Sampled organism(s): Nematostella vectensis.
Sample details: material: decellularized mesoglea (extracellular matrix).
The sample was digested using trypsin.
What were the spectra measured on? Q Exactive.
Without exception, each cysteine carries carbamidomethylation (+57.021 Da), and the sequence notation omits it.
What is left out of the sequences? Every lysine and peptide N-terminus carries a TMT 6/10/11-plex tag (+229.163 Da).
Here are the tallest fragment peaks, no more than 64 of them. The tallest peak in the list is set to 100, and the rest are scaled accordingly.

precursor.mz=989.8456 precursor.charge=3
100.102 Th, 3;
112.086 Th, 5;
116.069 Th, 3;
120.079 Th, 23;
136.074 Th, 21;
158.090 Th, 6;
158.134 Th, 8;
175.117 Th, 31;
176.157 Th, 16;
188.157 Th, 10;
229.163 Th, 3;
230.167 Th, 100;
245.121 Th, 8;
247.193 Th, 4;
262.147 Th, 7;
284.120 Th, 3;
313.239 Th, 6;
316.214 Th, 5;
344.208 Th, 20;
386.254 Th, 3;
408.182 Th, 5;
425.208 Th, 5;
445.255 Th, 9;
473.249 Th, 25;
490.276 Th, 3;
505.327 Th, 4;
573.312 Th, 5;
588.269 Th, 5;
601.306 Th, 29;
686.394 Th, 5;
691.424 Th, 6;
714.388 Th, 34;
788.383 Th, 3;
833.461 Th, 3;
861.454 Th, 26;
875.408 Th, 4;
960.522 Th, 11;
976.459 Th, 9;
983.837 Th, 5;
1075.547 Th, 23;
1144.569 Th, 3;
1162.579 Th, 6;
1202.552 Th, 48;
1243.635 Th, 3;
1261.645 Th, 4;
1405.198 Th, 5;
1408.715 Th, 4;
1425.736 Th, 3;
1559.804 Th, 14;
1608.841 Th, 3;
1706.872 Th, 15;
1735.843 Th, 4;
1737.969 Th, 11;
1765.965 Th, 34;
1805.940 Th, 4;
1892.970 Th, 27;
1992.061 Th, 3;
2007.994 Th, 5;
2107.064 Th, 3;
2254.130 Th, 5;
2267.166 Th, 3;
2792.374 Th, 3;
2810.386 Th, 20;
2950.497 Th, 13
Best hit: NEQLFVDSVFKPETSSLYYSR
Confidence: secure, 99%
Chemical formula: C130[13C]8H209N29[15N]2O41
Error: -9.5 ppm
Matched intensity: 85%
Backbone bonds with an ion: 19 of 20
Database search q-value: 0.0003
Protein: Calpain-6 (NEMVEDRAFT_v1g191580, A7SN59)
Protein positions: 22-42
Organism: Nematostella vectensis
Fragment annotation: imm(R-NH3) 112.086 | imm(F) 120.079 | imm(Y) 136.074 | y_1-NH3 158.090 | y_1 175.117 | intact tag 230.167 | y_2-NH3 245.121 | y_2 262.147 | a_1 316.214 | b_1 344.208 | y_3-NH3 408.182 | y_3 425.208 | a_2 445.255 | b_2 473.249 | internal FK 505.327 | a_3 573.312 | y_4 588.269 | b_3 601.306 | a_4 686.394 | internal SVFK 691.424 | b_4 714.388 | y_6 788.383 | a_5 833.461 | b_5 861.454 | y_7 875.408 | b_6 960.522 | y_8 976.459 | precursor-H2O(3+) 983.837 | b_7 1075.547 | b_8-H2O 1144.569 | b_8 1162.579 | y_10 1202.552 | b_9-H2O 1243.635 | b_9 1261.645 | b_10 1408.715 | y_11 1559.804 | y_12 1706.872 | a_11 1737.969 | b_11 1765.965 | y_13 1805.940 | y_14 1892.970 | b_13 1992.061 | y_15 2007.994 | y_16 2107.064 | y_17 2254.130 | b_16 2267.166